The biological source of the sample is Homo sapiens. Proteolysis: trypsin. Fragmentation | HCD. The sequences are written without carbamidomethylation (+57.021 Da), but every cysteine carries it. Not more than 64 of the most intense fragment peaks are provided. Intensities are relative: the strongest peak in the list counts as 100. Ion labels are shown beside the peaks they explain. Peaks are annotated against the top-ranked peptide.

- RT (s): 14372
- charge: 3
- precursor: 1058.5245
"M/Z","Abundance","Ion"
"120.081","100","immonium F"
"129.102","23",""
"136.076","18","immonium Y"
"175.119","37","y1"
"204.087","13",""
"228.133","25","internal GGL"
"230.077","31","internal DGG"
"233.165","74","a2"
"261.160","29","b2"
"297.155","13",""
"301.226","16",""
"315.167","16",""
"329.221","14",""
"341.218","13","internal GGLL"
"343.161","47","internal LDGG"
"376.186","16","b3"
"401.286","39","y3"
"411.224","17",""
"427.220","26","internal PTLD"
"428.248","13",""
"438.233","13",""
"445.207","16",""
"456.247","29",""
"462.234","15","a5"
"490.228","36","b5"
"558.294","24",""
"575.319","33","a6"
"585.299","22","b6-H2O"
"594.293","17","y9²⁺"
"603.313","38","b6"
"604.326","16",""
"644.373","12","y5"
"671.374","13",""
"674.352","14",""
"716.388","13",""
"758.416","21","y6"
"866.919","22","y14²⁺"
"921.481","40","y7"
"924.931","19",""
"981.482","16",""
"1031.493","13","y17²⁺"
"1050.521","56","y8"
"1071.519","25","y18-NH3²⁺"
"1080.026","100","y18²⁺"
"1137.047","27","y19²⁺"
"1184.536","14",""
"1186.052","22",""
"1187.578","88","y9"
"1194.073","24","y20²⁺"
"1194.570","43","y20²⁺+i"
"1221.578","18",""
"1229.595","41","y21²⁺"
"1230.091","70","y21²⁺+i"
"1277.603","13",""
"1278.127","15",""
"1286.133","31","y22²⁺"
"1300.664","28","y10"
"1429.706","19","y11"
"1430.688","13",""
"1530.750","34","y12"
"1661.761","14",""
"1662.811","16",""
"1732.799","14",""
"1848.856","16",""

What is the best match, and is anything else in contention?
#1 FLDGGLLANNPTLDAMTEIHEYNQDLIR (0.99)

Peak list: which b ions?
b2, b3, b5 and b6.